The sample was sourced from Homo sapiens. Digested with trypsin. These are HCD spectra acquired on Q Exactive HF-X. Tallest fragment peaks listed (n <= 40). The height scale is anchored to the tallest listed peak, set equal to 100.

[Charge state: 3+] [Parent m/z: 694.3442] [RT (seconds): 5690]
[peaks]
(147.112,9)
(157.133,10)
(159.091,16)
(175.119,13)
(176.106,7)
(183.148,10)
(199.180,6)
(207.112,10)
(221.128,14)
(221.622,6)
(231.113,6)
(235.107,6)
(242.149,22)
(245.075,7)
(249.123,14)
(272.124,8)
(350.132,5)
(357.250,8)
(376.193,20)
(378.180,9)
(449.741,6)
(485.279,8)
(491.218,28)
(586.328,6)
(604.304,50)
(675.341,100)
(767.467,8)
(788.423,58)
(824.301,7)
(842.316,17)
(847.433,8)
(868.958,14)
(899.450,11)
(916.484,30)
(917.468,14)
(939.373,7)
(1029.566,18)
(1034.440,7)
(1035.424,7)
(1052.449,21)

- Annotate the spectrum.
  175.119 (y1); 376.193 (y3); 491.218 (y4); 604.304 (y5); 675.341 (y6); 788.423 (y7); 916.484 (y8); 1029.566 (y9); 249.123 (b2); 842.316 (b7); 939.373 (b8); 1052.449 (b9); 899.450 (y8-NH3); 449.741 (y8-H2O++); 231.113 (b2-H2O); 378.180 (b3-H2O); 824.301 (b7-H2O); 1034.440 (b9-H2O); 221.128 (a2); 207.112 (internal FS-CO); 235.107 (internal FS); 242.149 (internal LQ); 245.075 (internal ED)

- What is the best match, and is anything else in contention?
  FTFSEDDPILQIAIDNSR
ID confidence: firm

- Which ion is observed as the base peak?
  At m/z 675.341 the ion is y6, which denotes the last 6 residues (AIDNSR), charge 1+.

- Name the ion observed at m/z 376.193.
  m/z 376.193 is assigned as y3, that is, the last 3 residues (NSR), charge 1+.